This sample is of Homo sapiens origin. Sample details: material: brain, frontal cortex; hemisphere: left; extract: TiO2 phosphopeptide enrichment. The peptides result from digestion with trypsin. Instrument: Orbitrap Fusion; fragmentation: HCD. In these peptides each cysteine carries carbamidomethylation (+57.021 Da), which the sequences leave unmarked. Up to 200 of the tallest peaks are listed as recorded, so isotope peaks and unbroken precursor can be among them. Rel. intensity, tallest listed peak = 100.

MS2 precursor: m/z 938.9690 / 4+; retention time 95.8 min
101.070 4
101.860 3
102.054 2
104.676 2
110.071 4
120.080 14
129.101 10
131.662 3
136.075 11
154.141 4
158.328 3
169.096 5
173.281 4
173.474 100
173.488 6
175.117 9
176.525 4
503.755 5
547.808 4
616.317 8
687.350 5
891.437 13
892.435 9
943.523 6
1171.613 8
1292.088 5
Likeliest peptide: TKEQVMLLIDIELAYMNTNHEDFIGFANAQQR [0.60]; else something else [0.40]
Measured neutral mass: 3751.847 Da
Assigned peaks:
101.07 → Imm-Q
102.05 → Imm-E
110.07 → Imm-H
120.08 → Imm-F
136.08 → Imm-Y
175.12 → y1
616.32 → y5
687.35 → y6
891.44 → y8
892.44 → y8 M+1
943.52 → b8